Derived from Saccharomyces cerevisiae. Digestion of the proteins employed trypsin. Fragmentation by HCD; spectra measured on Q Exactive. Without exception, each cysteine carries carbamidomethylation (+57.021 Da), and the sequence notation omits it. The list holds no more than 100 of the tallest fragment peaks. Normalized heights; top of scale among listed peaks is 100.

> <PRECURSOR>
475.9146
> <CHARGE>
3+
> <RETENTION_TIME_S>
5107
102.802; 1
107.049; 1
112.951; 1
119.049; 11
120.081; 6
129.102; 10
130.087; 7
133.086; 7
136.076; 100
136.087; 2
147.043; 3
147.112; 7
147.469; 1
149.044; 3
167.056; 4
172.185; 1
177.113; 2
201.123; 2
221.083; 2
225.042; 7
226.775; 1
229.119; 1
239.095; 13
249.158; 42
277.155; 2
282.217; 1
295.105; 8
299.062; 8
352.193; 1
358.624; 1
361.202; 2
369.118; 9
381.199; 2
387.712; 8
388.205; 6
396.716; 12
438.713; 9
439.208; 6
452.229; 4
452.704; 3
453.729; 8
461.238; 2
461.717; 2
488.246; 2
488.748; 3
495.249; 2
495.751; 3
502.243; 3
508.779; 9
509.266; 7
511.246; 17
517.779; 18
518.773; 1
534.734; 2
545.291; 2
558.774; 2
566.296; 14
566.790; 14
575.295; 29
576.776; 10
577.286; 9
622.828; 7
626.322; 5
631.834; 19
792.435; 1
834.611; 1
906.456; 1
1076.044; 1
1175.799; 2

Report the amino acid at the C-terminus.
It is lysine (K).

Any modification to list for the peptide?
Modifications to report: none.

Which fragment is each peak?
147.112 y(1), 792.435 y(7), 396.716 y(7)(2+), 906.456 y(8), 453.729 y(8)(2+), 517.779 y(9)(2+), 575.295 y(10)(2+), 631.834 y(11)(2+), 277.155 b(2), 129.102 y(1)-H2O, 130.087 y(1)-NH3, 387.712 y(7)-H2O(2+), 388.205 y(7)-NH3(2+), 508.779 y(9)-H2O(2+), 509.266 y(9)-NH3(2+), 566.296 y(10)-H2O(2+), 566.790 y(10)-NH3(2+), 622.828 y(11)-H2O(2+), 249.158 a(2), 201.123 ID-CO internal, 229.119 ID internal, 136.076 immonium Y

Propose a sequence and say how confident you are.
YIDKNNSALYPK
Estimated confidence: probable, 95%
Other possibilities: n/a

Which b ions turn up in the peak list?
b2.

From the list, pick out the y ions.
y1, y7, y8, y9, y10 and y11.

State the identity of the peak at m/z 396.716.
Assignment for m/z 396.716: y(7)(2+), i.e. the last 7 residues (NSALYPK), charge 2+.

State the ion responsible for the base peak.
Ion: immonium Y. m/z: 136.076. Corresponds to the immonium ion of tyrosine.